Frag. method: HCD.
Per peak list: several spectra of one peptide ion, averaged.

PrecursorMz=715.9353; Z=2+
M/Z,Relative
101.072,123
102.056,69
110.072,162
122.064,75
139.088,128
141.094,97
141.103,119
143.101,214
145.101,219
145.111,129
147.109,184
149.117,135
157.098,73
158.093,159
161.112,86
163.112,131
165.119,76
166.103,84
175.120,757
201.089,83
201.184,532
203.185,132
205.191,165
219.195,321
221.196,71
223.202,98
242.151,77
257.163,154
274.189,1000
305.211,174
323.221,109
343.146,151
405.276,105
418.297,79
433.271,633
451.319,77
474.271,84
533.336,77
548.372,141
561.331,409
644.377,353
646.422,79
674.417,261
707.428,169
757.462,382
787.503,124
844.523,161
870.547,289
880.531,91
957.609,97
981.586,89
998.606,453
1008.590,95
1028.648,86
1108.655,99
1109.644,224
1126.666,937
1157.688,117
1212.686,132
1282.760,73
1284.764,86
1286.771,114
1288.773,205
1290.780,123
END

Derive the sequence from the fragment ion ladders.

With a charge of 2+, the precursor at m/z 715.9353 amounts to 1429.856 Da as a neutral molecule.

y series, read from the C-terminus, beginning at water plus a proton (19.018):
y1 175.120: +156.102 = R
y2 274.189: +99.069 = V
y4 474.271: +200.082 = a gap (could be A + E, in either order)
y6 644.377: +170.106 = a gap (could be A + V, or G + L/I, in either order)
y7 757.462: +113.085 = L/I
y8 870.547: +113.085 = L/I
y9 998.606: +128.059 = Q
Final y -> MH+: 432.26 = Q with the terminal +304.21

Stepping through the b ions from the N-terminus, beginning from a proton (1.007):
b1 433.271: +432.264 = Q with the terminal +304.21
b2 561.331: +128.060 = Q
b3 674.417: +113.086 = L/I
b4 787.503: +113.086 = L/I
b5 844.523: +57.020 = G
b6 957.609: +113.086 = L/I
b7 1028.648: +71.039 = A
b8 1157.688: +129.040 = E
Interval from the last b ion to the full peptide (MH+ less H2O): 255.16 = a gap (could be R + V, in either order)

Peptide match [iTRAQ8plex]-QQIIGLAEVR; calc. mass 1429.856 Da. The ladders do not distinguish L from I.

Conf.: 99%
Fragment ions:
m/z 175.12: y1
m/z 274.19: y2
m/z 474.27: y4
m/z 644.38: y6
m/z 757.46: y7
m/z 870.55: y8
m/z 998.61: y9
m/z 433.27: b1
m/z 561.33: b2
m/z 674.42: b3
m/z 787.50: b4
m/z 844.52: b5
m/z 957.61: b6
m/z 1028.65: b7
m/z 1157.69: b8
m/z 158.09: y1-NH3
m/z 257.16: y2-NH3
m/z 981.59: y9-NH3
m/z 405.28: a1
m/z 533.34: a2
m/z 646.42: a3
m/z 707.43: prec-NH3++
m/z 201.09: int AE
m/z 242.15: int QI
m/z 101.07: immonium Q
m/z 102.06: immonium E
m/z 305.21: intact tag